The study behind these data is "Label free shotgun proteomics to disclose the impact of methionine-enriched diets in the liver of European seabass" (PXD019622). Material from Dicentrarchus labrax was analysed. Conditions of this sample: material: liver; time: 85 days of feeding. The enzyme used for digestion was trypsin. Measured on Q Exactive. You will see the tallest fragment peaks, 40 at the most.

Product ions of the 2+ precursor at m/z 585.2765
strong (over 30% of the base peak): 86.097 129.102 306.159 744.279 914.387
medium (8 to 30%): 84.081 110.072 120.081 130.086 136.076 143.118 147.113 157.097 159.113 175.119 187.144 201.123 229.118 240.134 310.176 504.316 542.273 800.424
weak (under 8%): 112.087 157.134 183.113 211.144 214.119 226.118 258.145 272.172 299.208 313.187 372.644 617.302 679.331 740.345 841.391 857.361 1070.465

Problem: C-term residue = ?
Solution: R, arginine.

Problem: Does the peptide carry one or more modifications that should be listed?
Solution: Yes, the peptide has carbamidomethylation on C6.

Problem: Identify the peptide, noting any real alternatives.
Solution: VGVGIC(cam)YDMR (very high, 99%)

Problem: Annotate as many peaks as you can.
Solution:
86.097  immonium L/I
112.087  immonium R-NH3
129.102  a2
136.076  immonium Y
157.097  b2
175.119  y1
214.119  int GVG
306.159  y2
313.187  b4
372.644  y5^2
744.279  y5
857.361  y6
914.387  y7

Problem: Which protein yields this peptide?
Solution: omega-amidase (A0A8P4GG50), residues 165 to 174; number of other genes with the same peptide: 2.